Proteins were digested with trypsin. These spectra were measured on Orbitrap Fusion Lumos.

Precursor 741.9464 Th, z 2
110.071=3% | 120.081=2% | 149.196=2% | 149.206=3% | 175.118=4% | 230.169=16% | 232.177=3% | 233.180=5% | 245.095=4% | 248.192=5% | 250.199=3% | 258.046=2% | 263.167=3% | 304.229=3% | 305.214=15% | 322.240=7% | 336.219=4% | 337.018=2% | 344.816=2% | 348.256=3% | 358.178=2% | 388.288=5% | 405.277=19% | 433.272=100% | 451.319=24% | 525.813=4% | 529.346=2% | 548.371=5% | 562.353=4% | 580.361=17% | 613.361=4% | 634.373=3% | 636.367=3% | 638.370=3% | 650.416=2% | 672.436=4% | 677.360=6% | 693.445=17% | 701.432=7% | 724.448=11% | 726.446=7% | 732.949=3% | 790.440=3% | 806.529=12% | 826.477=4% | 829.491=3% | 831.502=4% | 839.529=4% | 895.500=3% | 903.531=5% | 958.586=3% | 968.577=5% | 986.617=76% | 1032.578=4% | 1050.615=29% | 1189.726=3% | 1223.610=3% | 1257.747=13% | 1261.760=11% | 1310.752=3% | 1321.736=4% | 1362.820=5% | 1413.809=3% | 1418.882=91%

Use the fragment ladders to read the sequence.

Precursor m/z 741.9464 at 2+ works out to 1481.878 Da neutral mass.

Reading from the C-terminal end, the y series starts at water plus a proton (19.018):
y1 451.319: +432.301 = K(+304.21)
y2 580.361: +129.042 = E
y3 693.445: +113.084 = L/I
y4 806.529: +113.084 = L/I
y6 1050.615: +244.086 = perhaps D + E, or M(+15.99) + P (order unknown)
From the last y ion to the intact peptide (MH+): 432.27 = Q with the terminal +304.21

b ladder from the N-terminus, baseline proton = 1.007:
b1 433.272: +432.265 = Q with the terminal +304.21
b3 677.360: +244.088 = perhaps D + E, or M(+15.99) + P (order unknown)
b4 790.440: +113.080 = L/I
b5 903.531: +113.091 = L/I
b6 1032.578: +129.047 = E
MH+ minus water minus the last b ion: 432.30 = K(+304.21)

That gives [TMTpro]-Q{244.088}LLEK[TMTpro]; these steps do not settle the rest. L stands for leucine or isoleucine, which have the same mass.

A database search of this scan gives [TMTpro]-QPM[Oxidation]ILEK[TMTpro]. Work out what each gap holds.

Gap 244.088 -> PM[Oxidation] (244.088)
Its calculated mass is 1481.877 Da, and the precursor gives 1481.878.

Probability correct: 98%
Labelled peaks: 305.214: intact tag, 358.178: internal-PM[Oxidation]I, 405.277: a1, 433.272: b1, 451.319: y1, 525.813: y6²⁺, 562.353: y2-H2O, 580.361: y2, 613.361: b3-CH4SO, 677.360: b3, 693.445: y3, 726.446: b4-CH4SO, 790.440: b4, 806.529: y4, 839.529: b5-CH4SO, 903.531: b5, 968.577: b6-CH4SO, 986.617: y6-CH4SO, 1032.578: b6, 1050.615: y6